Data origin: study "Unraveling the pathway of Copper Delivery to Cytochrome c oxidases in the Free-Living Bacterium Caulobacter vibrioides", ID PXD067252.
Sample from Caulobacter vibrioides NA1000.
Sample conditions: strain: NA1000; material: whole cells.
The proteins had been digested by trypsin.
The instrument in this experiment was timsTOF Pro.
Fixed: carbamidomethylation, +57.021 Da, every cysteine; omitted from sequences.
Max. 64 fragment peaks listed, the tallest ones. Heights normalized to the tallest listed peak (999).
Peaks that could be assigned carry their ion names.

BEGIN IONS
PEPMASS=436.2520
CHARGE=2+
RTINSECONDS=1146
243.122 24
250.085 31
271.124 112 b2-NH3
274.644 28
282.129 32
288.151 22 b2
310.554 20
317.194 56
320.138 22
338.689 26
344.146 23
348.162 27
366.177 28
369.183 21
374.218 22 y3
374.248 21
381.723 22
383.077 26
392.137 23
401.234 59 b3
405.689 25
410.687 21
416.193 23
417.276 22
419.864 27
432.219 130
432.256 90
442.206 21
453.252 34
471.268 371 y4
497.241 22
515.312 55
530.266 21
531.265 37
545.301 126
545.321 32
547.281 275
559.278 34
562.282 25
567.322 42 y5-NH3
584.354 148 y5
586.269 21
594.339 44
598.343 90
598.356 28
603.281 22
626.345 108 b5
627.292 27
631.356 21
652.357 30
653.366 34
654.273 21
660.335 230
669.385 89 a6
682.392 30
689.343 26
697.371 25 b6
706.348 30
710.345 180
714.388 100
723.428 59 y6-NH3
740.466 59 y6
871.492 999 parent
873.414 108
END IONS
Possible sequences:
#1 MRLPQAR | 99%
Chemical formula: C36H66N14O9S; Mass error: +4.2 ppm; Bonds covered: 6 of 6; Protein: Peptide chain release factor 1 (prfA, Q9A9V5); Order not fixed by the main ion series: none